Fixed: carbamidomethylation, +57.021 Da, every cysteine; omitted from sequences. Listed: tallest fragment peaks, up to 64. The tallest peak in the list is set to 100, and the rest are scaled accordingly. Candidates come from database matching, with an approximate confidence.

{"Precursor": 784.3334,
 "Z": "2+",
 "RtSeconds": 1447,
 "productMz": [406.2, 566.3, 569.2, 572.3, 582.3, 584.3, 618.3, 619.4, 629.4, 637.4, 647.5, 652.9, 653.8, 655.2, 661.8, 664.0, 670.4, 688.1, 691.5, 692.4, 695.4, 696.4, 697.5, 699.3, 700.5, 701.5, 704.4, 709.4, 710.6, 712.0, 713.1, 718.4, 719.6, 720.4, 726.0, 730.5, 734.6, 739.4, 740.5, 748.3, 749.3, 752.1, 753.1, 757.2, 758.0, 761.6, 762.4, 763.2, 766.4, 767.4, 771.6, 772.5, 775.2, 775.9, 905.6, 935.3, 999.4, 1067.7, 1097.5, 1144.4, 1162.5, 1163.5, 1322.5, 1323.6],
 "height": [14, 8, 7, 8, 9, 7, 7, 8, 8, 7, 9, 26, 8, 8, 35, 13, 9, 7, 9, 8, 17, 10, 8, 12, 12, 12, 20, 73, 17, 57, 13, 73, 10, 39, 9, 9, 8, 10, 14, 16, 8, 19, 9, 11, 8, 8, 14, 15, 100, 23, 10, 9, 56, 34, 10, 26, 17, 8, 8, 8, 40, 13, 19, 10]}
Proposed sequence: GSLCQSHQTYCLN - 0.99
Modifications: only the fixed ones; Monoisotopic mass: 1566.6555 Da; Error: -2.1 ppm; Backbone bonds with an ion: 6 of 12; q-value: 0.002; Precursor neutral mass: 1566.652 Da; Specificity: one end was not made by the enzyme
Peak assignments:
- y3, 406.2
- y4, 569.2
- y5, 670.4
- y7, 935.3
- b9, 999.4
- b10, 1162.5
- b11, 1322.5
- b11(2+), 661.8
- b12(2+), 718.4
- b10-H2O, 1144.4
- p-H2O(2+), 775.2
- b10+i, 1163.5
- b11+i, 1323.6

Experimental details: Experimental condition: run type: standard; material: synthetic tryptic peptide pool. These are CID spectra acquired on Orbitrap Fusion ETD. Expect fragment mass errors of up to 0.5 m/z. Sample: chemically synthesised peptides.